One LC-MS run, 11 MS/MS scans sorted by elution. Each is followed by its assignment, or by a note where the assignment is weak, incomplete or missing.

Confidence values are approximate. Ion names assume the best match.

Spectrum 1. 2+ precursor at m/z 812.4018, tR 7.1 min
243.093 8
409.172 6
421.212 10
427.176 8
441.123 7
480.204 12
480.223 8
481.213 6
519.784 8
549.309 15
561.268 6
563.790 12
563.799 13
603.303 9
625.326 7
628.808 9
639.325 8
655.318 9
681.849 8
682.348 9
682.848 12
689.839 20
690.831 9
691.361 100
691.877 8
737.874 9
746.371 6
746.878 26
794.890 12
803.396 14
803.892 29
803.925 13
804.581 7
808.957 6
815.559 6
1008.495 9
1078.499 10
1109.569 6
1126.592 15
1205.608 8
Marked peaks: 243.093 = b2+ | 409.172 = b4-H2O+ | 427.176 = b4+ | 480.204 = b5-H2O+ | 563.799 = y10++ | 682.348 = y13-H2O++ | 682.848 = y13-NH3++ | 689.839 = b13++ | 691.361 = y13++ | 737.874 = b14-NH3++ | 746.371 = b14++ | 746.878 = y14-H2O++ | 803.396 = precursor-H2O++ | 803.892 = precursor-NH3++ | 1109.569 = y10-NH3+ | 1126.592 = y10+
Leading candidate: (+42.01)-AEPSAPESKHKSSLN
Certainty: good, 90%
Molecular formula: C68H110N20O26
Precursor mass error: -0.6 ppm
Explained intensity: 58%

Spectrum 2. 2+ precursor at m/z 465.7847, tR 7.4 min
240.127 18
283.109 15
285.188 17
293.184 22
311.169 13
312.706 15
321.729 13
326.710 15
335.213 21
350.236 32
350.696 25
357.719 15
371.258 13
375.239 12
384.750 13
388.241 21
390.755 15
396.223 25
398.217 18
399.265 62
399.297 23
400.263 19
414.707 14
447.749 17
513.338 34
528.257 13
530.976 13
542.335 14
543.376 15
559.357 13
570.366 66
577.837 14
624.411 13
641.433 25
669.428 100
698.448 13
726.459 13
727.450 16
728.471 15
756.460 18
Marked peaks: 285.188 = b3+ | 396.223 = b4-H2O+ | 542.335 = b5+ | 726.459 = b7+ | 756.460 = y7-H2O+
Leading candidate: GVKEKALVS
Certainty: tentative, 45%

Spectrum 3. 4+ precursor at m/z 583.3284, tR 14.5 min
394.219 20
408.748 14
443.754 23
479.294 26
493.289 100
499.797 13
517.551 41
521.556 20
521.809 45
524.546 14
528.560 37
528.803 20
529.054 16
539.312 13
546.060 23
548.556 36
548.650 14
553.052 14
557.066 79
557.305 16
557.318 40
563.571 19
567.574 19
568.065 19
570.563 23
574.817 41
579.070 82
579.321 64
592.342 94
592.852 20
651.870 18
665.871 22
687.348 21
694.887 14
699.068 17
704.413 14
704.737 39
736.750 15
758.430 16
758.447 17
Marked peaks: 394.219 = b6++ | 443.754 = b7++ | 493.289 = b8++ | 548.650 = b14+++ | 557.305 = b4-NH3+ | 579.070 = precursor-NH3++++ | 579.321 = precursor-NH3++++ iso1 | 592.342 = b10++ | 665.871 = b11++ | 687.348 = y7+ | 704.413 = b19+++ | 758.430 = b13++
Leading candidate: NRRFVNVVPTFGKKKGPNANS
Certainty: good, 90%
Molecular formula: C103H168N34O28
Precursor mass error: +3.3 ppm
Explained intensity: 41%

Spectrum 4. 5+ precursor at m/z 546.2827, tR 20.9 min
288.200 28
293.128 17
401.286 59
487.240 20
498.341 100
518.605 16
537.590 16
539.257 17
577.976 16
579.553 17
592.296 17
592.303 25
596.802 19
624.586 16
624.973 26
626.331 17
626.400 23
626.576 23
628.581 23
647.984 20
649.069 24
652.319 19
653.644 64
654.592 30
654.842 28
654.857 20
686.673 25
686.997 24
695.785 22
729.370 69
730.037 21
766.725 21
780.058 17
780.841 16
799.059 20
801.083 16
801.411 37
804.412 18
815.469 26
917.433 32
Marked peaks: 288.200 = y2+ | 401.286 = y3+ | 487.240 = internal-WSGR | 498.341 = y4+ | 626.400 = y6+ | 653.644 = y17+++ | 686.673 = y18+++ | 729.370 = b13++ | 801.083 = y21+++ | 801.411 = y21+++ iso1
Leading candidate: (+42.01)-ANVSKKVSWSGRDRDDEEGAPLLR
Certainty: good, 90%
Molecular formula: C115H187N37O40
Precursor mass error: +1.3 ppm
Explained intensity: 42%

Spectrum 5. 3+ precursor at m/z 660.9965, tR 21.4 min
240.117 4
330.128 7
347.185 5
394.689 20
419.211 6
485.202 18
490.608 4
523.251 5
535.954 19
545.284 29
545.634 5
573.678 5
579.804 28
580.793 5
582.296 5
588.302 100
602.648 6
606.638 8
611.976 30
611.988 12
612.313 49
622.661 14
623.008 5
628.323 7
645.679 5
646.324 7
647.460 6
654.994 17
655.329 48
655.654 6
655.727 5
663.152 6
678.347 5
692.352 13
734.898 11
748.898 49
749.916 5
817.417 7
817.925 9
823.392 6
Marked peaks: 330.128 = y3-H2O+ | 394.689 = b7++ | 485.202 = y4+ | 523.251 = b10++ | 545.284 = y10-NH3++ | 579.804 = b11++ | 588.302 = y11-H2O++ | 628.323 = b12++ | 646.324 = y12-NH3++ | 654.994 = precursor-H2O+++ | 655.329 = precursor-NH3+++ | 692.352 = b13++ | 748.898 = b14++ | 817.417 = b15++ | 817.925 = b15++ iso1 | 823.392 = y7+
Leading candidate: DRSASRDSGLLPQIHEAE
Certainty: good, 90%
Molecular formula: C81H133N27O31
Precursor mass error: +0.8 ppm
Explained intensity: 61%

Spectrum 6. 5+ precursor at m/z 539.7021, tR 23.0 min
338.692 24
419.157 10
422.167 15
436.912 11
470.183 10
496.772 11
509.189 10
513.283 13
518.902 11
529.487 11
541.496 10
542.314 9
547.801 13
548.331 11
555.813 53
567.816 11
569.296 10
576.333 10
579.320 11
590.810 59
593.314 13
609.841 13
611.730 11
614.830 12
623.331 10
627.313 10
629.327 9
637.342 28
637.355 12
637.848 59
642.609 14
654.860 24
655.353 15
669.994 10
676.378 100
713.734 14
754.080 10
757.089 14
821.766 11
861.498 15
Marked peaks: 338.692 = y5++ | 436.912 = y11+++ | 496.772 = y8++ | 555.813 = b9++ | 579.320 = y4+ | 590.810 = y10++ | 637.342 = b10++ | 654.860 = y11++ | 676.378 = y5+ | 861.498 = y7+
Leading candidate: KNWQNVRALYIKSTMGKPQRLY
Certainty: good, 90%
Molecular formula: C122H196N36O31S
Precursor mass error: +5.7 ppm
Explained intensity: 46%

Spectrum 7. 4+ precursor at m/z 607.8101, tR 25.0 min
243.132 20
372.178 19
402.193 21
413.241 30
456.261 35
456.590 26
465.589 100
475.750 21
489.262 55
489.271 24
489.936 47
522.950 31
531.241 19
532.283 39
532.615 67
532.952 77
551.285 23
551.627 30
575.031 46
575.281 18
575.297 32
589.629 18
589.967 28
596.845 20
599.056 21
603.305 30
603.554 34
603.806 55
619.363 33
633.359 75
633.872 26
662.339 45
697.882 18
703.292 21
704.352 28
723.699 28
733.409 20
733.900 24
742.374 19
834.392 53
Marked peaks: 243.132 = y2-H2O+ | 372.178 = y3-H2O+ | 465.589 = b12+++ | 489.271 = b13+++ | 532.283 = b14+++ | 532.615 = b14+++ iso1 | 532.952 = b14+++ iso2 | 551.285 = b15+++ | 575.297 = y5+ | 589.629 = b16+++ | 589.967 = b16+++ iso1 | 603.305 = precursor-H2O++++ | 603.554 = precursor-NH3++++ | 603.806 = precursor-NH3++++ iso1 | 633.359 = b11++ | 662.339 = y6+ | 697.882 = b12++ | 704.352 = y19+++ | 733.409 = b13++ | 834.392 = y8+
Leading candidate: GFLKGLLQRDHEAEGDSGKEEL
Certainty: good, 90%
Molecular formula: C104H166N30O37
Precursor mass error: +3.4 ppm
Explained intensity: 59%

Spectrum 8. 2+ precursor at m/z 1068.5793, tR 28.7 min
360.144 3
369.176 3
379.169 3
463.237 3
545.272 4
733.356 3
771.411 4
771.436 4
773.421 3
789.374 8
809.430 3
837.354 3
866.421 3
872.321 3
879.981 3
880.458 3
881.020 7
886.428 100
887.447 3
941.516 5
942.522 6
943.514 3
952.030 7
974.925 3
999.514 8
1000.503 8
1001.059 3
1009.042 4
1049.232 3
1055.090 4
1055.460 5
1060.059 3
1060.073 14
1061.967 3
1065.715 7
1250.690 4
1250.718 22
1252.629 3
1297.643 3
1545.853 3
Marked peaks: 771.411 = b7+ | 789.374 = y8+ | 879.981 = b17++ | 886.428 = y9+ | 941.516 = b9+ | 942.522 = b9+ iso1 | 943.514 = b19-NH3++ | 952.030 = b19++ | 999.514 = y10+ | 1009.042 = b20++ | 1060.059 = precursor-NH3++ | 1250.718 = b12+ | 1252.629 = y13+ | 1545.853 = b15+
Leading candidate: LVRSSNNLGPVLPPTNVGSNT
Certainty: firm, 99%
Molecular formula: C91H154N28O31
Precursor mass error: +4.9 ppm
Explained intensity: 63%

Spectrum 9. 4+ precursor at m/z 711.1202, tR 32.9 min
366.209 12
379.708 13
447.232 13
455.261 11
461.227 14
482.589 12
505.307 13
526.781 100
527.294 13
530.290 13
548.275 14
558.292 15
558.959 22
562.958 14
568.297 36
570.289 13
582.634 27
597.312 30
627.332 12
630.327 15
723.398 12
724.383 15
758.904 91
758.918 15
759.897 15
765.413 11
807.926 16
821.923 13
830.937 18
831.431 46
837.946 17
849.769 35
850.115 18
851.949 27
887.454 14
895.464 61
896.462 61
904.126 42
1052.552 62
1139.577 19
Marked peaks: 482.589 = b12+++ | 505.307 = y4+ | 526.781 = y9++ | 568.297 = b14+++ | 570.289 = y10++ | 597.312 = b15+++ | 723.398 = b12++ | 758.904 = b13++ | 849.769 = b22+++ | 851.949 = b14++ | 895.464 = b15++ | 904.126 = b23+++ | 1052.552 = y9+ | 1139.577 = y10+
Leading candidate: MKLKEIDRTAMQAWSPAQNHPIYL
Certainty: good, 90%
Molecular formula: C127H201N35O35S2
Precursor mass error: +1.8 ppm
Explained intensity: 54%

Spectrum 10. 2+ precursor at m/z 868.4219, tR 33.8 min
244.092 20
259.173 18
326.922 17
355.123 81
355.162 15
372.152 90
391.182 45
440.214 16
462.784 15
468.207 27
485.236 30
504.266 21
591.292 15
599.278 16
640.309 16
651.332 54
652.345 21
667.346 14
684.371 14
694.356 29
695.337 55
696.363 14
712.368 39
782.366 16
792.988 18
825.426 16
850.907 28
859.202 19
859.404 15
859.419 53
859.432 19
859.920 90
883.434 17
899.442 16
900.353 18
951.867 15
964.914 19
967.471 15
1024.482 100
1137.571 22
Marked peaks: 244.092 = b2+ | 355.123 = b3-NH3+ | 372.152 = b3+ | 391.182 = y3+ | 468.207 = b4-NH3+ | 485.236 = b4+ | 504.266 = y4+ | 599.278 = b5+ | 651.332 = y5+ | 684.371 = a6+ | 694.356 = b6-H2O+ | 695.337 = b6-NH3+ | 712.368 = b6+ | 782.366 = y6+ | 859.419 = precursor-H2O++ | 859.920 = precursor-NH3++ | 883.434 = b8+ | 967.471 = y8+ | 1024.482 = y9+ | 1137.571 = y10+
Leading candidate: QDQINIGNAMFIEKD
Certainty: firm, 99%
Molecular formula: C74H118N20O26S
Precursor mass error: +2.6 ppm
Explained intensity: 71%

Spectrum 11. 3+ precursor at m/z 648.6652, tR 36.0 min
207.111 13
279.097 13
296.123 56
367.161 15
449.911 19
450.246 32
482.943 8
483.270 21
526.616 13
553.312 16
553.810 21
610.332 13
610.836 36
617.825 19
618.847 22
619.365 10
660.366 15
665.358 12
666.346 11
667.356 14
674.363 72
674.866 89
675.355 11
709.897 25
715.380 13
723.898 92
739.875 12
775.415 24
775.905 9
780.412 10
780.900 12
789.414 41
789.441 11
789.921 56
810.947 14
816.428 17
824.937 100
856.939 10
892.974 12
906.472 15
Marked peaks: 279.097 = y2-NH3+ | 296.123 = y2+ | 367.161 = y3+ | 553.312 = b9++ | 553.810 = b9++ iso1 | 610.332 = b10++ | 665.358 = b11-H2O++ | 674.363 = b11++ | 674.866 = b11++ iso1 | 715.380 = b12-NH3++ | 723.898 = b12++ | 780.412 = b13-H2O++ | 780.900 = b13-NH3++ | 789.414 = b13++ | 789.921 = b13++ iso1 | 816.428 = b14-NH3++ | 824.937 = b14++ | 906.472 = b15++
Leading candidate: RVSKFSTWINQVMAYN
Certainty: good, 90%
Molecular formula: C88H134N24O24S
Precursor mass error: +0.7 ppm
Explained intensity: 65%

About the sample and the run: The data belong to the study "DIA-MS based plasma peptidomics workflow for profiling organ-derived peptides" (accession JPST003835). Sample source (organism): Mus musculus. Endogenous peptide extraction from mouse plasma (6 µL equivalent) and organs (400 µg equivalent); timsTOF HT LC-MS with DDA and DIA acquisition; some liver DDA runs compare precursor charge ranges 1-5 and 2-5. Conditions of this sample: material: pancreas; extract: endogenous peptide extract. Keep in mind that nobody digested this sample with a protease before measuring it. The peptides were measured on timsTOF HT.